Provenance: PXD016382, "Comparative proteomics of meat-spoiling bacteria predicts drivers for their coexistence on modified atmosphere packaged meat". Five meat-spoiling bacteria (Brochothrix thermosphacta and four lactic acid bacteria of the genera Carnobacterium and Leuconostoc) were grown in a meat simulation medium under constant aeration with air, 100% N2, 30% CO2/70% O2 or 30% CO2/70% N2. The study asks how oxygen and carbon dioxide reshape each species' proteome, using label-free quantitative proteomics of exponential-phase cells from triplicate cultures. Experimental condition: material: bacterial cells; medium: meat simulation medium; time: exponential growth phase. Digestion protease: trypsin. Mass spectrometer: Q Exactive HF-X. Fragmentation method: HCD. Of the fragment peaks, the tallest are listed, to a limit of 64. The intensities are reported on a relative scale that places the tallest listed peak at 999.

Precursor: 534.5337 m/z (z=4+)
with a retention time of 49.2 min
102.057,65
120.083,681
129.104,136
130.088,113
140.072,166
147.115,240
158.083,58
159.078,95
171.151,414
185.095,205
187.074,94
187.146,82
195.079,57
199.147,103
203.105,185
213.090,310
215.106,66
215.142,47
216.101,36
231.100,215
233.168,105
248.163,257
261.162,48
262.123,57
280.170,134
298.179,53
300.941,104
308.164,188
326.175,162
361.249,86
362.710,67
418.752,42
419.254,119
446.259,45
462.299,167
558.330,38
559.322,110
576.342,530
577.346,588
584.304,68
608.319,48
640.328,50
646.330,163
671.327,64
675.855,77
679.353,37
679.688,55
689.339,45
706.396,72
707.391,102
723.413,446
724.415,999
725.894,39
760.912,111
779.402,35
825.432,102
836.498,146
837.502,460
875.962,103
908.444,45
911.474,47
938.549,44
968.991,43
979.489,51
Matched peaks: 102.057 -> Imm-E, 120.083 -> Imm-F, 129.104 -> y_1-H2O, 130.088 -> y_1-NH3, 147.115 -> y_1, 171.151 -> a_2, 199.147 -> b_2, 584.304 -> y_16^3, 646.330 -> y_18^3, 675.855 -> y_12^2, 679.353 -> y_19^3, 679.688 -> y_19^3 M+1, 760.912 -> y_14^2, 779.402 -> y_7, 825.432 -> y_15^2, 875.962 -> y_16^2, 908.444 -> y_8, 911.474 -> y_17^2, 968.991 -> y_18^2, 979.489 -> y_9
Suggested sequence: VVDATEAVKDKAEDAFEAVK
Match confidence: 99%
Theoretical neutral mass: 2134.0794 Da; Precursor error: +12.3 ppm; Intensity explained: 28%; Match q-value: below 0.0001; Precursor neutral mass: 2134.106 Da; Stretches of unproven order: A7-V8, K9-K11, D14-V19